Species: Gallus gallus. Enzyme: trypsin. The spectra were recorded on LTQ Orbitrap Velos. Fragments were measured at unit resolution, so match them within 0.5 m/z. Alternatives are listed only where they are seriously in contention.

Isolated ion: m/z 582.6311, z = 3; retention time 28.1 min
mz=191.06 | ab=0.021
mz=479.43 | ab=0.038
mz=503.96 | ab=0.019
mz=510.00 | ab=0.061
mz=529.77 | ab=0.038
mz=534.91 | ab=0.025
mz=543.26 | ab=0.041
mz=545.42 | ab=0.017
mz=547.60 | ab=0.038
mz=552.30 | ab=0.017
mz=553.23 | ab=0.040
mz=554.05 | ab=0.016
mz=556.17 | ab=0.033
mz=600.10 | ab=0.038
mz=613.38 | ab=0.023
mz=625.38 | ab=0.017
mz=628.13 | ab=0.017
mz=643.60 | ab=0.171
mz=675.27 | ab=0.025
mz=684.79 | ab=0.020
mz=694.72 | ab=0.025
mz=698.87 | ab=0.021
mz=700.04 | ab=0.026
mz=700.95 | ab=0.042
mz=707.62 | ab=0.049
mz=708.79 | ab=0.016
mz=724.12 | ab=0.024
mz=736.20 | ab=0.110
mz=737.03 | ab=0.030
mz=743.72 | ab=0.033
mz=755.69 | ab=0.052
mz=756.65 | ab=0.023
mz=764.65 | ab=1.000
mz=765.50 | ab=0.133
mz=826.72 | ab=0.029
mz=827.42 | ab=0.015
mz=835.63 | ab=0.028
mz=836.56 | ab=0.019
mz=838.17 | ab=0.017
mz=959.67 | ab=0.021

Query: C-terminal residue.
Arginine, written R.

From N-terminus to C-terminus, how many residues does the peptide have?
Number of residues: 17.

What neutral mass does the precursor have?
1744.871 Da, which is the difference m/z − 1.00728 multiplied by 3.

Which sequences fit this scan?
AFGGQSLQFGKGGQAHR (99%)

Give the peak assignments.
a2 = 191.06 | y9(2+) = 479.43 | y10(2+) = 543.26 | y11(2+) = 600.10 | y12(2+) = 643.60 | y13(2+) = 707.62 | y14(2+) = 736.20 | y15(2+) = 764.65

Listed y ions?
y9, y10, y11, y12, y13, y14 and y15.

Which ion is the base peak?
m/z 764.65, ion y15(2+), the last 15 residues (GGQSLQFGKGGQAHR), charge 2+.

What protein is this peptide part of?
Succinate dehydrogenase [ubiquinone] flavoprotein subunit, mitochondrial (SDHA, Q9YHT1), residues 173 to 189.

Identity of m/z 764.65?
The peak at m/z 764.65 is assigned to y15(2+), which represents the last 15 residues (GGQSLQFGKGGQAHR), charge 2+.